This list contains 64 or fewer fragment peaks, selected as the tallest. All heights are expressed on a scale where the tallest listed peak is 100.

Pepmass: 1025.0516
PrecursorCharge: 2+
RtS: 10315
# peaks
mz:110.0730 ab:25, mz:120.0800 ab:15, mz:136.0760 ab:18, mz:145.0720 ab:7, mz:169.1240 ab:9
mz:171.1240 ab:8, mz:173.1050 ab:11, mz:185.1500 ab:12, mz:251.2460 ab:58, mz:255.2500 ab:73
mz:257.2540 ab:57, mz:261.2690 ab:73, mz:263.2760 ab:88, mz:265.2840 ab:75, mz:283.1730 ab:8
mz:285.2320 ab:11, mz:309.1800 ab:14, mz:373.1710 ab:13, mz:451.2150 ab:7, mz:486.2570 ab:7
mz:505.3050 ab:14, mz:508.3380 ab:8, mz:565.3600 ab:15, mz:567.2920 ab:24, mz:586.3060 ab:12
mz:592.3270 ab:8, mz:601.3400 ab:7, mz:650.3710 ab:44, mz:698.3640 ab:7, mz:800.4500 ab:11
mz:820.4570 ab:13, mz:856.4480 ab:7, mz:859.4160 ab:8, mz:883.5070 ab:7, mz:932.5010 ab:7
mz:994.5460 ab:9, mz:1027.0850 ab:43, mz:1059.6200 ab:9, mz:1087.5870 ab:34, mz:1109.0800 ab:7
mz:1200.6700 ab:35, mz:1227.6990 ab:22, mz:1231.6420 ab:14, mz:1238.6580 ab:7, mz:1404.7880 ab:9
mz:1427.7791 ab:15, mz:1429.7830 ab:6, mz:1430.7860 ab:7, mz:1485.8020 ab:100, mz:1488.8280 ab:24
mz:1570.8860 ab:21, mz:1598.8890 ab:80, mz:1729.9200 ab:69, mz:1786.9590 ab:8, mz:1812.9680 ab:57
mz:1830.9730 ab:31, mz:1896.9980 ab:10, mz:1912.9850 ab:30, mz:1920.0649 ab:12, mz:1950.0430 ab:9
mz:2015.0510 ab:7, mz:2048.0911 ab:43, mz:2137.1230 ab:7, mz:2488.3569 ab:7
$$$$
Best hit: [TMTpro]-VIHDNFGIVEGLMTTV 99%
Molecular formula: C86[13C]7H150N20[15N]2O27S
Precursor error: -2.5 ppm
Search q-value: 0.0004
Observed mass: 2048.089 Da
Peak annotations:
1485.8020	b(11)
1598.8890	b(12)
1729.9200	b(13)
1812.9680	b(14)-H2O
650.3710	b(9)++
1200.6700	b(8)
1087.5870	b(7)
1830.9730	b(14)
110.0730	imm(H)
1570.8860	a(12)
120.0800	imm(F)
592.3270	b(8)-NH3++

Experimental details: The sample was obtained from Cricetulus griseus. Sample conditions: run type: fraction series; strain: CHO-K1 GS; material: cells; extract: tryptic peptides, high pH reversed-phase fraction; fraction: fraction 3. The proteins underwent trypsin digestion. The mass spectrometer was timsTOF Pro.